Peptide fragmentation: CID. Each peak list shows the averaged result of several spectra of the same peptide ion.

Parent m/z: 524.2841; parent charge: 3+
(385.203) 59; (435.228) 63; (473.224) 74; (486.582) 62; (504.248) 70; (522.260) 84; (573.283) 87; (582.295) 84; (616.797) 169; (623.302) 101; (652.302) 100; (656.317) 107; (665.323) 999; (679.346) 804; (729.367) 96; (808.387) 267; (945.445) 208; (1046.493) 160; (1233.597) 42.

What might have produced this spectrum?
1) IKPSVTHEPFYPR | high

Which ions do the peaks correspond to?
{"y3": 435.228, "y4": 582.295, "y5": 679.346, "y6": 808.387, "y7": 945.445, "y7++": 473.224, "y8": 1046.493, "y9++": 573.283, "y10++": 616.797, "y11++": 665.323, "y12++": 729.367, "y12+++": 486.582, "y11-H2O++": 656.317, "int PSVT": 385.203, "int PSVTH": 522.260}